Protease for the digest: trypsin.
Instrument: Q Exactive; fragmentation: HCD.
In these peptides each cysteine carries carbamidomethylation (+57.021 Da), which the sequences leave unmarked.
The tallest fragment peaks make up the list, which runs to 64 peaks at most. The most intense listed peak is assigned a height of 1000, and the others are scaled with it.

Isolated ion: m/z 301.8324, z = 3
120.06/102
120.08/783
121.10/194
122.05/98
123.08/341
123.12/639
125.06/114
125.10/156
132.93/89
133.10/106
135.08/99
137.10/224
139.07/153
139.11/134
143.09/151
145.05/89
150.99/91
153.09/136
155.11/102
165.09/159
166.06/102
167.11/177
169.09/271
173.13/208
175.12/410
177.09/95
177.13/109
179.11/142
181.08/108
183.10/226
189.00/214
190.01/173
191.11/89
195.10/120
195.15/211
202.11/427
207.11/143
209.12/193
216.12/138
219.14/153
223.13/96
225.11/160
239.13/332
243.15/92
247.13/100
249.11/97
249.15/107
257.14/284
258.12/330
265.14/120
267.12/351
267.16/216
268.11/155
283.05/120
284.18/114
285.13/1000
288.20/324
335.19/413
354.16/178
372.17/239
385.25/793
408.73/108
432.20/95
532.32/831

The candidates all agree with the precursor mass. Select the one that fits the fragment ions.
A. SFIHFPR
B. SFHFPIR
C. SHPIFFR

Option B. The b and y ion matches total 3 for A, 7 for B and 2 for C.

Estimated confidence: 0.99
Peaks accounted for: y_4 at 532.32, y_3 at 385.25, imm F at 120.08, y_5^2 at 335.19, y_1 at 175.12, y_2 at 288.20, b_3 at 372.17, b_3-18 at 354.16, a_2 at 207.11, y_6^2 at 408.73, int(FHF) at 432.20